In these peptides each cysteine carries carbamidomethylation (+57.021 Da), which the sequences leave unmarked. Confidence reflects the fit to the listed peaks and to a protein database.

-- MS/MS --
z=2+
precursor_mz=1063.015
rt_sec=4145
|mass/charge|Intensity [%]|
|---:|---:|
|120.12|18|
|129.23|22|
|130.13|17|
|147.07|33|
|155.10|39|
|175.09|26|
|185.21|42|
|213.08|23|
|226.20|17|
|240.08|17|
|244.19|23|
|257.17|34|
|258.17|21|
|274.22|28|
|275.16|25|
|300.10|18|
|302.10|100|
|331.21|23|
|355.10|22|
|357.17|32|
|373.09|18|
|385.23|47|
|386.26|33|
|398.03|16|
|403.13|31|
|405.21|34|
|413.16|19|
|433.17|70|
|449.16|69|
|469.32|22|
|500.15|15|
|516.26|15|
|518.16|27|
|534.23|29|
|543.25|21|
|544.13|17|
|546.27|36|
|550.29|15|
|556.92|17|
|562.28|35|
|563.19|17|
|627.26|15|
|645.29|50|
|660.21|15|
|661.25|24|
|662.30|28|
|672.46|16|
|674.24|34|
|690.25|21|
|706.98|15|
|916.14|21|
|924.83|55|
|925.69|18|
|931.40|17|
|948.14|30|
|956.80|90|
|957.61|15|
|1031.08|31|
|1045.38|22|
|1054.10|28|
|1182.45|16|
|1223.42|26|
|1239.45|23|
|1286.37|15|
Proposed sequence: VIPGFM(ox)IQGGGFNEQMQQK
Reliability: 75%
Alternatives: VIPGFMIQGGGFNEQM(ox)QQK [15%]
Identified fragments (first sequence):
- 147.07: y1
- 403.13: y3
- 534.23: y4
- 662.30: y5
- 1223.42: y11
- 956.80: y17(2+)
- 213.08: b2
- 661.25: b6
- 257.17: y2-18
- 385.23: y3-18
- 516.26: y4-18
- 185.21: a2
- 1054.10: precursor-18(2+)
- 120.12: immonium F

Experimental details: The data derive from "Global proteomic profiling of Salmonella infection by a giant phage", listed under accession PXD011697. Origin (species): Salmonella phage SPN3US. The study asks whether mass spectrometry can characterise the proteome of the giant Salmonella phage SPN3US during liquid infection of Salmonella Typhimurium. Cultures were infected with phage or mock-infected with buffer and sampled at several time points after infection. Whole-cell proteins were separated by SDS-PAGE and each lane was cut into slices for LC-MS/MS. Sample conditions: material: cells; medium: M9CA medium with glucose. Enzyme: trypsin. Mass spectrometer used: Orbitrap Fusion Lumos. MS2 resolution: low (0.5 m/z tolerance).